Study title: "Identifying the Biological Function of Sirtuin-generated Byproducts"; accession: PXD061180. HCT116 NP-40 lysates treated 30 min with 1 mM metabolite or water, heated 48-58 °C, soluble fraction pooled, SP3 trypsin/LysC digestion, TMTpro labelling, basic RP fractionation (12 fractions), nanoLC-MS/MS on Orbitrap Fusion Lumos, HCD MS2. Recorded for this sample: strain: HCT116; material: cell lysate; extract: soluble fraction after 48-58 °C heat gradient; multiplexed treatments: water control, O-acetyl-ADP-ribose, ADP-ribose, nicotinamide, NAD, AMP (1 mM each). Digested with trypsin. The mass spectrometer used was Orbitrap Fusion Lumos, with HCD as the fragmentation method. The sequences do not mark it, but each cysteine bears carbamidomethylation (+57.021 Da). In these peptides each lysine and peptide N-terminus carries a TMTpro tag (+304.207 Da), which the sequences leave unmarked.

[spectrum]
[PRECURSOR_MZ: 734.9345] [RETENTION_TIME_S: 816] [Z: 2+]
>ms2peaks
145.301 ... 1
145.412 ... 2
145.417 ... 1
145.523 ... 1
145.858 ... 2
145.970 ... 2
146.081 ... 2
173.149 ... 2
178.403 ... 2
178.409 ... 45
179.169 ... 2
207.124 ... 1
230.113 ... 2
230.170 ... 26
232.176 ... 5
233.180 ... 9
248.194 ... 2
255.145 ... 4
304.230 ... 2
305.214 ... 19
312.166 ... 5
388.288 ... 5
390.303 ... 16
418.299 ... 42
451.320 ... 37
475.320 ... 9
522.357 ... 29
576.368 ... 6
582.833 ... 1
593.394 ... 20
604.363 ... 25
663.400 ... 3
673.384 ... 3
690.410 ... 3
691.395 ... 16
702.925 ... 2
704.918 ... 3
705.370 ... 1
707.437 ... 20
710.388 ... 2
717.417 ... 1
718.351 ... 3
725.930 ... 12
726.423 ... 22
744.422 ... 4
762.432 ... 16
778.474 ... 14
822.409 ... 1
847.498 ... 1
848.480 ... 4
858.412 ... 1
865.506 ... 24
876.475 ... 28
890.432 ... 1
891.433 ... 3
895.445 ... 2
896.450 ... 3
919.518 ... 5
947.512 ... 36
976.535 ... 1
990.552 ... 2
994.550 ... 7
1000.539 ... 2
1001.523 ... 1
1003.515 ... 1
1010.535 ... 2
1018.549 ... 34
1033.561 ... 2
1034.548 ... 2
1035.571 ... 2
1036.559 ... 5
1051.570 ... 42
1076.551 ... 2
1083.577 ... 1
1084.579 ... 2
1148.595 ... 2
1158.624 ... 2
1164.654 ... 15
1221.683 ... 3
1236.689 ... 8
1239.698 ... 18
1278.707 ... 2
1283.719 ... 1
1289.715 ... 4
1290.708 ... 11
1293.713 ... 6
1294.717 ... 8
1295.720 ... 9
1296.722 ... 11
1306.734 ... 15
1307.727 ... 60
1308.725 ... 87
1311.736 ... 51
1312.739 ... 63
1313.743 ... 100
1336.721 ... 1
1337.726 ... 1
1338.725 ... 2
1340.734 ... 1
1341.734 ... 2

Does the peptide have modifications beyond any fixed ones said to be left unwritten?
None to report.

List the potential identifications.
1. LGESANAAK: 99%

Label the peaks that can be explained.
305.214 -> intact tag | 390.303 -> a1 | 418.299 -> b1 | 451.320 -> y1 | 475.320 -> b2 | 522.357 -> y2 | 576.368 -> a3 | 593.394 -> y3 | 604.363 -> b3 | 663.400 -> a4 | 673.384 -> b4-H2O | 690.410 -> y4-NH3 | 691.395 -> b4 | 707.437 -> y4 | 725.930 -> prec-H2O 2+ | 726.423 -> prec-NH3 2+ | 744.422 -> b5-H2O | 762.432 -> b5 | 778.474 -> y5 | 847.498 -> y6-H2O | 848.480 -> y6-NH3 | 865.506 -> y6 | 876.475 -> b6 | 919.518 -> a7 | 947.512 -> b7 | 976.535 -> y7-H2O | 990.552 -> a8 | 994.550 -> y7 | 1000.539 -> b8-H2O | 1001.523 -> b8-NH3 | 1018.549 -> b8 | 1033.561 -> y8-H2O | 1034.548 -> y8-NH3 | 1051.570 -> y8

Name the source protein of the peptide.
Sideroflexin-1 (SFXN1, Q9H9B4), residues 215 to 223.

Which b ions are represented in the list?
b1, b2, b3, b4, b5, b6, b7 and b8.

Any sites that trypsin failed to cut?
It has none.